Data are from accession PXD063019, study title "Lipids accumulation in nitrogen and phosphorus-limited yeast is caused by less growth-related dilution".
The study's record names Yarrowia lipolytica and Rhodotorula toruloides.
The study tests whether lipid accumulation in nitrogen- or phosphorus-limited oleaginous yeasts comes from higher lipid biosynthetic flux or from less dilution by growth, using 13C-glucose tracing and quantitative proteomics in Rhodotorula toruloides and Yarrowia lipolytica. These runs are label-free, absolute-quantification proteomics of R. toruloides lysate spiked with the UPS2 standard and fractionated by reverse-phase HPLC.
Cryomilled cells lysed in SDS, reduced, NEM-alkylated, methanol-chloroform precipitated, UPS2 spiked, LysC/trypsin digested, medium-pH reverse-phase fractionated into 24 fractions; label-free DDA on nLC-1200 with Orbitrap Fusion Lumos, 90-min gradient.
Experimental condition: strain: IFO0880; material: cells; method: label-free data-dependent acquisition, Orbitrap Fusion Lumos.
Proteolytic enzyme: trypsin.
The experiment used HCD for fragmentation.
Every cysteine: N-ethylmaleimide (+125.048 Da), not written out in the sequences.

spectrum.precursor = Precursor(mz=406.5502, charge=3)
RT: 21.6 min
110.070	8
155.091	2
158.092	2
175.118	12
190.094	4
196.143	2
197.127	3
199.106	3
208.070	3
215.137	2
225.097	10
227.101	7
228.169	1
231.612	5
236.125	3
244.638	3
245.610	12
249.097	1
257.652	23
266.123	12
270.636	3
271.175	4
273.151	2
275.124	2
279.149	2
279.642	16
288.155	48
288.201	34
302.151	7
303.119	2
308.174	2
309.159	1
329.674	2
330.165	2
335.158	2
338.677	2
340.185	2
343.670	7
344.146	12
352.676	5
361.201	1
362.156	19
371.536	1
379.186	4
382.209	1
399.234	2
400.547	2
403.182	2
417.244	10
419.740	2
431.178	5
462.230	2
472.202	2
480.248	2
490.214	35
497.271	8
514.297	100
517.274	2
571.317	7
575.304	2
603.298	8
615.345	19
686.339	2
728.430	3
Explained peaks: H immonium at 110.070, y1-NH3 at 158.092, y1 at 175.118, IT-H2O internal at 197.127, TP internal at 199.106, IT internal at 215.137, b2 at 225.097, PE internal at 227.101, b4 2+ at 245.610, y4 2+ at 257.652, HQ internal at 266.123, y2-NH3 at 271.175, HH internal at 275.124, y2 at 288.201, b5 2+ at 302.151, y5 2+ at 308.174, PEI internal at 340.185, b6-H2O 2+ at 343.670, b3-H2O at 344.146, b6 2+ at 352.676, b3 at 362.156, y3-H2O at 399.234, precursor-H2O 3+ at 400.547, HHQ internal at 403.182, y3 at 417.244, y7-H2O 2+ at 419.740, b4-H2O at 472.202, b4 at 490.214, y8 2+ at 497.271, y4 at 514.297, a5 at 575.304, b5 at 603.298, y5 at 615.345, b6-H2O at 686.339, y6 at 728.430
Top hit: SHHQITPEIR
Certainty: 0.99
Calculated monoisotopic mass: 1216.6313 Da
Error: -2.0 ppm
Bond coverage: 8 of 9
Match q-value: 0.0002
Measured neutral mass: 1216.629 Da